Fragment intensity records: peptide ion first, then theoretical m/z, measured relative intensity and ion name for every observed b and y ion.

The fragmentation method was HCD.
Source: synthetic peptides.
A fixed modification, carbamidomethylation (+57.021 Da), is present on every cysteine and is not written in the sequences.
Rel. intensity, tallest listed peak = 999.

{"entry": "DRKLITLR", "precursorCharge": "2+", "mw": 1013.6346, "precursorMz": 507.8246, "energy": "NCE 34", "peaks": [
  {"mz": 840.5302, "intensity": 50, "assignment": "b7+"},
  {"mz": 743.5138, "intensity": 140, "assignment": "y6+"},
  {"mz": 727.4461, "intensity": 30, "assignment": "b6+"},
  {"mz": 626.3984, "intensity": 30, "assignment": "b5+"},
  {"mz": 615.4188, "intensity": 100, "assignment": "y5+"},
  {"mz": 513.3143, "intensity": 20, "assignment": "b4+"},
  {"mz": 502.3347, "intensity": 90, "assignment": "y4+"},
  {"mz": 450.3111, "intensity": 999, "assignment": "y7++"},
  {"mz": 400.2303, "intensity": 30, "assignment": "b3+"},
  {"mz": 389.2507, "intensity": 60, "assignment": "y3+"},
  {"mz": 288.2030, "intensity": 30, "assignment": "y2+"},
  {"mz": 272.1353, "intensity": 80, "assignment": "b2+"},
  {"mz": 175.1190, "intensity": 470, "assignment": "y1+"}
]}

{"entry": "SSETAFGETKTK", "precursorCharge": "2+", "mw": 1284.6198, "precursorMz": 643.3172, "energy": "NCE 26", "peaks": [
  {"mz": 1139.5215, "intensity": 100, "assignment": "b11+"},
  {"mz": 1111.5630, "intensity": 150, "assignment": "y10+"},
  {"mz": 982.5204, "intensity": 470, "assignment": "y9+"},
  {"mz": 910.3788, "intensity": 20, "assignment": "b9+"},
  {"mz": 881.4727, "intensity": 559, "assignment": "y8+"},
  {"mz": 810.4356, "intensity": 999, "assignment": "y7+"},
  {"mz": 809.3312, "intensity": 20, "assignment": "b8+"},
  {"mz": 663.3672, "intensity": 659, "assignment": "y6+"},
  {"mz": 623.2672, "intensity": 70, "assignment": "b6+"},
  {"mz": 606.3457, "intensity": 60, "assignment": "y5+"},
  {"mz": 599.8011, "intensity": 240, "assignment": "y11++"},
  {"mz": 556.2852, "intensity": 360, "assignment": "y10++"},
  {"mz": 491.7638, "intensity": 160, "assignment": "y9++"},
  {"mz": 477.3031, "intensity": 160, "assignment": "y4+"},
  {"mz": 476.1987, "intensity": 190, "assignment": "b5+"},
  {"mz": 441.2400, "intensity": 10, "assignment": "y8++"},
  {"mz": 405.7214, "intensity": 30, "assignment": "y7++"},
  {"mz": 405.1616, "intensity": 180, "assignment": "b4+"},
  {"mz": 376.2554, "intensity": 60, "assignment": "y3+"},
  {"mz": 304.1139, "intensity": 120, "assignment": "b3+"},
  {"mz": 248.1605, "intensity": 140, "assignment": "y2+"},
  {"mz": 175.0713, "intensity": 140, "assignment": "b2+"},
  {"mz": 147.1128, "intensity": 100, "assignment": "y1+"}
]}

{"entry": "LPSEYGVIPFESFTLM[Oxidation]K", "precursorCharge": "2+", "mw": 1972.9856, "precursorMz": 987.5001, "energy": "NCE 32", "peaks": [
  {"mz": 1763.8561, "intensity": 40, "assignment": "y15+"},
  {"mz": 1676.8240, "intensity": 20, "assignment": "y14+"},
  {"mz": 1547.7814, "intensity": 80, "assignment": "y13+"},
  {"mz": 1384.7181, "intensity": 170, "assignment": "y12+"},
  {"mz": 1327.6967, "intensity": 50, "assignment": "y11+"},
  {"mz": 1319.6519, "intensity": 10, "assignment": "b12+"},
  {"mz": 1232.6198, "intensity": 20, "assignment": "b11+"},
  {"mz": 1228.6282, "intensity": 280, "assignment": "y10+"},
  {"mz": 1115.5442, "intensity": 999, "assignment": "y9+"},
  {"mz": 1018.4914, "intensity": 50, "assignment": "y8+"},
  {"mz": 930.9581, "intensity": 30, "assignment": "y16++"},
  {"mz": 871.4230, "intensity": 60, "assignment": "y7+"},
  {"mz": 859.4560, "intensity": 290, "assignment": "b8+"},
  {"mz": 746.3719, "intensity": 619, "assignment": "b7+"},
  {"mz": 742.3804, "intensity": 160, "assignment": "y6+"},
  {"mz": 655.3484, "intensity": 70, "assignment": "y5+"},
  {"mz": 647.3035, "intensity": 170, "assignment": "b6+"},
  {"mz": 590.2820, "intensity": 200, "assignment": "b5+"},
  {"mz": 558.2757, "intensity": 30, "assignment": "y9++"},
  {"mz": 508.2799, "intensity": 180, "assignment": "y4+"},
  {"mz": 427.2187, "intensity": 380, "assignment": "b4+"},
  {"mz": 407.2323, "intensity": 140, "assignment": "y3+"},
  {"mz": 298.1761, "intensity": 160, "assignment": "b3+"},
  {"mz": 294.1482, "intensity": 270, "assignment": "y2+"},
  {"mz": 211.1441, "intensity": 210, "assignment": "b2+"},
  {"mz": 147.1128, "intensity": 60, "assignment": "y1+"}
]}

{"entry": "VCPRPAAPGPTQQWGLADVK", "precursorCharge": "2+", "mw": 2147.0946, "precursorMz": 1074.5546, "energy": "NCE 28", "peaks": [
  {"mz": 1001.5018, "intensity": 500, "assignment": "b19++"},
  {"mz": 951.9676, "intensity": 999, "assignment": "b18++"},
  {"mz": 945.0051, "intensity": 500, "assignment": "y18++"},
  {"mz": 752.3872, "intensity": 749, "assignment": "b7+"},
  {"mz": 246.1812, "intensity": 749, "assignment": "y2+"}
]}

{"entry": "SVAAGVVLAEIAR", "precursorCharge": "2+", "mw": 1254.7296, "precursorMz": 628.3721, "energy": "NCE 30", "peaks": [
  {"mz": 1069.6365, "intensity": 460, "assignment": "y11+"},
  {"mz": 998.5993, "intensity": 370, "assignment": "y10+"},
  {"mz": 927.5622, "intensity": 719, "assignment": "y9+"},
  {"mz": 870.5407, "intensity": 200, "assignment": "y8+"},
  {"mz": 771.4723, "intensity": 999, "assignment": "y7+"},
  {"mz": 697.4243, "intensity": 20, "assignment": "b8+"},
  {"mz": 672.4039, "intensity": 539, "assignment": "y6+"},
  {"mz": 584.3402, "intensity": 30, "assignment": "b7+"},
  {"mz": 559.3198, "intensity": 370, "assignment": "y5+"},
  {"mz": 488.2827, "intensity": 120, "assignment": "y4+"},
  {"mz": 485.2718, "intensity": 120, "assignment": "b6+"},
  {"mz": 386.2034, "intensity": 90, "assignment": "b5+"},
  {"mz": 359.2401, "intensity": 70, "assignment": "y3+"},
  {"mz": 329.1819, "intensity": 90, "assignment": "b4+"},
  {"mz": 258.1448, "intensity": 529, "assignment": "b3+"},
  {"mz": 246.1561, "intensity": 40, "assignment": "y2+"},
  {"mz": 187.1077, "intensity": 500, "assignment": "b2+"},
  {"mz": 175.1190, "intensity": 40, "assignment": "y1+"}
]}

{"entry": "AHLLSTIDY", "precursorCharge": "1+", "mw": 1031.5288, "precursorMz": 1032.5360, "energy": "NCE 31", "peaks": [
  {"mz": 961.4989, "intensity": 10, "assignment": "y8+"},
  {"mz": 851.4622, "intensity": 60, "assignment": "b8+"},
  {"mz": 736.4352, "intensity": 40, "assignment": "b7+"},
  {"mz": 623.3511, "intensity": 70, "assignment": "b6+"},
  {"mz": 522.3035, "intensity": 80, "assignment": "b5+"},
  {"mz": 435.2714, "intensity": 290, "assignment": "b4+"},
  {"mz": 322.1874, "intensity": 999, "assignment": "b3+"},
  {"mz": 297.1081, "intensity": 10, "assignment": "y2+"},
  {"mz": 209.1033, "intensity": 589, "assignment": "b2+"}
]}

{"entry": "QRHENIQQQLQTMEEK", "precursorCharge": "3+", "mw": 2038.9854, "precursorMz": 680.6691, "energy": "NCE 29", "peaks": [
  {"mz": 1275.6553, "intensity": 20, "assignment": "b10+"},
  {"mz": 1262.6045, "intensity": 180, "assignment": "y10+"},
  {"mz": 1162.5712, "intensity": 60, "assignment": "b9+"},
  {"mz": 1134.5459, "intensity": 579, "assignment": "y9+"},
  {"mz": 1034.5126, "intensity": 190, "assignment": "b8+"},
  {"mz": 1006.4874, "intensity": 500, "assignment": "y8+"},
  {"mz": 947.4472, "intensity": 50, "assignment": "b15++"},
  {"mz": 906.4540, "intensity": 460, "assignment": "b7+"},
  {"mz": 882.9260, "intensity": 90, "assignment": "b14++"},
  {"mz": 878.4288, "intensity": 999, "assignment": "y7+"},
  {"mz": 818.4047, "intensity": 20, "assignment": "b13++"},
  {"mz": 809.8907, "intensity": 70, "assignment": "y13++"},
  {"mz": 778.3954, "intensity": 649, "assignment": "b6+"},
  {"mz": 765.3447, "intensity": 639, "assignment": "y6+"},
  {"mz": 752.8844, "intensity": 110, "assignment": "b12++"},
  {"mz": 702.3605, "intensity": 140, "assignment": "b11++"},
  {"mz": 688.3480, "intensity": 30, "assignment": "y11++"},
  {"mz": 665.3114, "intensity": 480, "assignment": "b5+"},
  {"mz": 638.3312, "intensity": 300, "assignment": "b10++"},
  {"mz": 637.2861, "intensity": 609, "assignment": "y5+"},
  {"mz": 631.8059, "intensity": 30, "assignment": "y10++"},
  {"mz": 581.7892, "intensity": 709, "assignment": "b9++"},
  {"mz": 567.7766, "intensity": 160, "assignment": "y9++"},
  {"mz": 551.2685, "intensity": 210, "assignment": "b4+"},
  {"mz": 536.2385, "intensity": 240, "assignment": "y4+"},
  {"mz": 517.7599, "intensity": 749, "assignment": "b8++"},
  {"mz": 453.7307, "intensity": 869, "assignment": "b7++"},
  {"mz": 422.2259, "intensity": 130, "assignment": "b3+"},
  {"mz": 405.1980, "intensity": 150, "assignment": "y3+"},
  {"mz": 389.7014, "intensity": 509, "assignment": "b6++"},
  {"mz": 333.1593, "intensity": 869, "assignment": "b5++"},
  {"mz": 285.1670, "intensity": 160, "assignment": "b2+"},
  {"mz": 276.1554, "intensity": 260, "assignment": "y2+"},
  {"mz": 147.1128, "intensity": 170, "assignment": "y1+"}
]}

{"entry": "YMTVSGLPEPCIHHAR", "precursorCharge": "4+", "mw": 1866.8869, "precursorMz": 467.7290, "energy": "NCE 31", "peaks": [
  {"mz": 1019.4839, "intensity": 10, "assignment": "y8+"},
  {"mz": 890.4413, "intensity": 290, "assignment": "y7+"},
  {"mz": 793.3886, "intensity": 80, "assignment": "y6+"},
  {"mz": 639.2807, "intensity": 30, "assignment": "b6+"},
  {"mz": 633.3580, "intensity": 100, "assignment": "y5+"},
  {"mz": 558.7720, "intensity": 180, "assignment": "y9++"},
  {"mz": 520.2739, "intensity": 170, "assignment": "y4+"},
  {"mz": 510.2456, "intensity": 30, "assignment": "y8++"},
  {"mz": 445.7243, "intensity": 999, "assignment": "y7++"},
  {"mz": 397.1979, "intensity": 70, "assignment": "y6++"},
  {"mz": 396.1588, "intensity": 30, "assignment": "b3+"},
  {"mz": 383.2150, "intensity": 130, "assignment": "y3+"},
  {"mz": 372.8504, "intensity": 190, "assignment": "y9+++"},
  {"mz": 297.4853, "intensity": 10, "assignment": "y7+++"},
  {"mz": 295.1111, "intensity": 30, "assignment": "b2+"},
  {"mz": 260.6406, "intensity": 10, "assignment": "y4++"},
  {"mz": 246.1561, "intensity": 50, "assignment": "y2+"},
  {"mz": 175.1190, "intensity": 50, "assignment": "y1+"}
]}

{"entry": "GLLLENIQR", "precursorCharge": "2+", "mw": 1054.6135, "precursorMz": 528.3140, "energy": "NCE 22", "peaks": [
  {"mz": 885.5153, "intensity": 340, "assignment": "y7+"},
  {"mz": 881.5091, "intensity": 40, "assignment": "b8+"},
  {"mz": 772.4312, "intensity": 989, "assignment": "y6+"},
  {"mz": 753.4505, "intensity": 50, "assignment": "b7+"},
  {"mz": 659.3471, "intensity": 999, "assignment": "y5+"},
  {"mz": 640.3665, "intensity": 30, "assignment": "b6+"},
  {"mz": 530.3045, "intensity": 340, "assignment": "y4+"},
  {"mz": 526.3235, "intensity": 90, "assignment": "b5+"},
  {"mz": 499.8033, "intensity": 20, "assignment": "y8++"},
  {"mz": 443.2613, "intensity": 689, "assignment": "y7++"},
  {"mz": 416.2616, "intensity": 70, "assignment": "y3+"},
  {"mz": 397.2809, "intensity": 190, "assignment": "b4+"},
  {"mz": 386.7192, "intensity": 90, "assignment": "y6++"},
  {"mz": 303.1775, "intensity": 160, "assignment": "y2+"},
  {"mz": 284.1969, "intensity": 689, "assignment": "b3+"},
  {"mz": 175.1190, "intensity": 130, "assignment": "y1+"},
  {"mz": 171.1128, "intensity": 200, "assignment": "b2+"}
]}

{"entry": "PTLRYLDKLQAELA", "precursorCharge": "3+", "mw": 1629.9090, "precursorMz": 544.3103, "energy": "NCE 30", "peaks": [
  {"mz": 1228.7048, "intensity": 20, "assignment": "b10+"},
  {"mz": 1100.6462, "intensity": 50, "assignment": "b9+"},
  {"mz": 987.5622, "intensity": 60, "assignment": "b8+"},
  {"mz": 859.4672, "intensity": 290, "assignment": "b7+"},
  {"mz": 772.4564, "intensity": 60, "assignment": "y7+"},
  {"mz": 771.4379, "intensity": 230, "assignment": "b13++"},
  {"mz": 767.4354, "intensity": 150, "assignment": "y13++"},
  {"mz": 744.4403, "intensity": 170, "assignment": "b6+"},
  {"mz": 716.9116, "intensity": 80, "assignment": "y12++"},
  {"mz": 714.8959, "intensity": 999, "assignment": "b12++"},
  {"mz": 650.3746, "intensity": 260, "assignment": "b11++"},
  {"mz": 631.3562, "intensity": 50, "assignment": "b5+"},
  {"mz": 614.8561, "intensity": 270, "assignment": "b10++"},
  {"mz": 550.8268, "intensity": 140, "assignment": "b9++"},
  {"mz": 494.2847, "intensity": 140, "assignment": "b8++"},
  {"mz": 468.2929, "intensity": 120, "assignment": "b4+"},
  {"mz": 430.2372, "intensity": 80, "assignment": "b7++"},
  {"mz": 372.7238, "intensity": 40, "assignment": "b6++"},
  {"mz": 332.1816, "intensity": 30, "assignment": "y3+"},
  {"mz": 316.1818, "intensity": 20, "assignment": "b5++"},
  {"mz": 203.1390, "intensity": 599, "assignment": "y2+"},
  {"mz": 199.1077, "intensity": 110, "assignment": "b2+"}
]}

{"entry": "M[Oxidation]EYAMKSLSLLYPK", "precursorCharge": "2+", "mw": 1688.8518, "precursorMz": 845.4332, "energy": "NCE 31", "peaks": [
  {"mz": 1542.8236, "intensity": 20, "assignment": "y13+"},
  {"mz": 1446.7007, "intensity": 80, "assignment": "b12+"},
  {"mz": 1413.7810, "intensity": 80, "assignment": "y12+"},
  {"mz": 1283.6375, "intensity": 60, "assignment": "b11+"},
  {"mz": 1250.7177, "intensity": 120, "assignment": "y11+"},
  {"mz": 1179.6805, "intensity": 130, "assignment": "y10+"},
  {"mz": 1170.5533, "intensity": 90, "assignment": "b10+"},
  {"mz": 1057.4692, "intensity": 30, "assignment": "b9+"},
  {"mz": 1048.6401, "intensity": 130, "assignment": "y9+"},
  {"mz": 970.4373, "intensity": 20, "assignment": "b8+"},
  {"mz": 920.5452, "intensity": 180, "assignment": "y8+"},
  {"mz": 857.3532, "intensity": 20, "assignment": "b7+"},
  {"mz": 833.5131, "intensity": 30, "assignment": "y7+"},
  {"mz": 771.9155, "intensity": 20, "assignment": "y13++"},
  {"mz": 770.3212, "intensity": 20, "assignment": "b6+"},
  {"mz": 720.4291, "intensity": 60, "assignment": "y6+"},
  {"mz": 707.3942, "intensity": 150, "assignment": "y12++"},
  {"mz": 642.2262, "intensity": 50, "assignment": "b5+"},
  {"mz": 625.8625, "intensity": 20, "assignment": "y11++"},
  {"mz": 585.7803, "intensity": 30, "assignment": "b10++"},
  {"mz": 529.2383, "intensity": 20, "assignment": "b9++"},
  {"mz": 520.3130, "intensity": 40, "assignment": "y4+"},
  {"mz": 511.1857, "intensity": 150, "assignment": "b4+"},
  {"mz": 440.1486, "intensity": 210, "assignment": "b3+"},
  {"mz": 407.2289, "intensity": 240, "assignment": "y3+"},
  {"mz": 277.0853, "intensity": 140, "assignment": "b2+"},
  {"mz": 244.1656, "intensity": 999, "assignment": "y2+"},
  {"mz": 147.1128, "intensity": 120, "assignment": "y1+"}
]}

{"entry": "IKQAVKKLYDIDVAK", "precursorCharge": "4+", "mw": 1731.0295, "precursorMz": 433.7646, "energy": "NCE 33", "peaks": [
  {"mz": 1187.7147, "intensity": 20, "assignment": "b10+"},
  {"mz": 1064.5986, "intensity": 40, "assignment": "y9+"},
  {"mz": 936.5037, "intensity": 130, "assignment": "y8+"},
  {"mz": 823.4196, "intensity": 170, "assignment": "y7+"},
  {"mz": 796.5403, "intensity": 30, "assignment": "b7+"},
  {"mz": 745.9325, "intensity": 60, "assignment": "y13++"},
  {"mz": 708.4165, "intensity": 170, "assignment": "b12++"},
  {"mz": 681.9032, "intensity": 100, "assignment": "y12++"},
  {"mz": 668.4454, "intensity": 60, "assignment": "b6+"},
  {"mz": 660.3563, "intensity": 210, "assignment": "y6+"},
  {"mz": 650.9030, "intensity": 30, "assignment": "b11++"},
  {"mz": 646.3846, "intensity": 20, "assignment": "y11++"},
  {"mz": 596.8505, "intensity": 80, "assignment": "y10++"},
  {"mz": 594.3610, "intensity": 320, "assignment": "b10++"},
  {"mz": 545.3293, "intensity": 250, "assignment": "y5+"},
  {"mz": 540.3224, "intensity": 250, "assignment": "y14+++"},
  {"mz": 536.8475, "intensity": 190, "assignment": "b9++"},
  {"mz": 532.8030, "intensity": 60, "assignment": "y9++"},
  {"mz": 529.3152, "intensity": 70, "assignment": "b14+++"},
  {"mz": 472.6134, "intensity": 70, "assignment": "b12+++"},
  {"mz": 455.3158, "intensity": 50, "assignment": "b8++"},
  {"mz": 441.2820, "intensity": 70, "assignment": "b4+"},
  {"mz": 434.2711, "intensity": 60, "assignment": "b11+++"},
  {"mz": 432.2453, "intensity": 989, "assignment": "y4+"},
  {"mz": 398.7738, "intensity": 100, "assignment": "b7++"},
  {"mz": 396.5764, "intensity": 140, "assignment": "b10+++"},
  {"mz": 370.2449, "intensity": 150, "assignment": "b3+"},
  {"mz": 317.2183, "intensity": 529, "assignment": "y3+"},
  {"mz": 273.1683, "intensity": 20, "assignment": "y5++"},
  {"mz": 242.1863, "intensity": 220, "assignment": "b2+"},
  {"mz": 218.1499, "intensity": 999, "assignment": "y2+"},
  {"mz": 216.6263, "intensity": 20, "assignment": "y4++"},
  {"mz": 159.1128, "intensity": 10, "assignment": "y3++"},
  {"mz": 147.1128, "intensity": 699, "assignment": "y1+"}
]}